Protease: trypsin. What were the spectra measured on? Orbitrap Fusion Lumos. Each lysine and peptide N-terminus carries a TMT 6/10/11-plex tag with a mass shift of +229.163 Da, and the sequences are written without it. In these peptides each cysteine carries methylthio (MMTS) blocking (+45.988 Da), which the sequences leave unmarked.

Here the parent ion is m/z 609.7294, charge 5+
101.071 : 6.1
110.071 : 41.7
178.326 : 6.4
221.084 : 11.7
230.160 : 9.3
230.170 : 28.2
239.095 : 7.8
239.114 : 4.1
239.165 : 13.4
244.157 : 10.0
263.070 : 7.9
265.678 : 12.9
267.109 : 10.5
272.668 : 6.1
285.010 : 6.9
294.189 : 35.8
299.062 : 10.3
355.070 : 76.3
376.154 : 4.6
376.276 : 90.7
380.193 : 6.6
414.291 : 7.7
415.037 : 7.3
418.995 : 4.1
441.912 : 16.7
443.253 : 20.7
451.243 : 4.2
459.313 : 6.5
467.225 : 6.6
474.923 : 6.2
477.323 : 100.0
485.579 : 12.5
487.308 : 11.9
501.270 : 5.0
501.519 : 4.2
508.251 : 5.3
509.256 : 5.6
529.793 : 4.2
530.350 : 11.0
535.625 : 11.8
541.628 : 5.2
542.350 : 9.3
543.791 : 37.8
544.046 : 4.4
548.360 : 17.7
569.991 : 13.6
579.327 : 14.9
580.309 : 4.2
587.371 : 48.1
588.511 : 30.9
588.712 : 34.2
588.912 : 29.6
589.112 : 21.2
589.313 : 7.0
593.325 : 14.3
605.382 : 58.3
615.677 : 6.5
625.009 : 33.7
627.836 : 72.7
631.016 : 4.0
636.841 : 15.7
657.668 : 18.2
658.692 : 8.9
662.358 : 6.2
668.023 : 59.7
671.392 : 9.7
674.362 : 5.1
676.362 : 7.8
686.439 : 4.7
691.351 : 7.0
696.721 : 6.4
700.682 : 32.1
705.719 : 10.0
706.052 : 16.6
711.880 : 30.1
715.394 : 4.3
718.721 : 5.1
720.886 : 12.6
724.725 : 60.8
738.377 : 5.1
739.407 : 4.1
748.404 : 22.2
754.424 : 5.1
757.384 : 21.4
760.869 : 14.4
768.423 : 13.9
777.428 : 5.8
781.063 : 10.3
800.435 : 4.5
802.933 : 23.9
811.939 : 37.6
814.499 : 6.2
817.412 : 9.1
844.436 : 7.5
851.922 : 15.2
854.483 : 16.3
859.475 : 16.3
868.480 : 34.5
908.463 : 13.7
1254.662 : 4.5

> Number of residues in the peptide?
A total of 25 residues.

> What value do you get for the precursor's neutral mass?
By the relation M = (m/z − 1.00728) × 5, M is 3043.611 Da.

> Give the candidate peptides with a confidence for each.
SVRPTDSNVS[Phospho]PAISIHEIGAVGATK
Conf.: 0.99

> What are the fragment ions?
imm. H = 110.071 | y2-H2O++ = 230.160 | cleaved tag = 230.170 | int. HE-CO = 239.114 | y2++ = 239.165 | y3-H2O++ = 265.678 | int. HE = 267.109 | y4-H2O++ = 294.189 | y1 = 376.276 | int. IHE = 380.193 | b6++ = 443.253 | y2-H2O = 459.313 | int. SIHE = 467.225 | y2 = 477.323 | y3-H2O = 530.350 | b8++ = 543.791 | y3 = 548.360 | y4-H2O = 587.371 | b9++ = 593.325 | y4 = 605.382 | b10-H3PO4++ = 627.836 | b16+++ = 657.668 | b11-H3PO4++ = 676.362 | y5-H2O = 686.439 | b17+++ = 700.682 | b12-H3PO4++ = 711.880 | b18+++ = 738.377 | b19+++ = 757.384 | b12++ = 760.869 | b13-H3PO4++ = 768.423 | b20+++ = 781.063 | b14-H3PO4++ = 811.939 | y7-H2O = 814.499 | b13++ = 817.412 | b14-H2O++ = 851.922 | b6-NH3 = 868.480 | b15-H2O++ = 908.463 | b10-H3PO4 = 1254.662

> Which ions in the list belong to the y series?
y1, y2, y3 and y4.

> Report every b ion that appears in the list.
b6, b8, b9, b12, b13, b16, b17, b18, b19 and b20.

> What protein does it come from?
Phosphorylase b kinase regulatory subunit alpha, skeletal muscle isoform (Phka1, P18826), residues 973 to 997.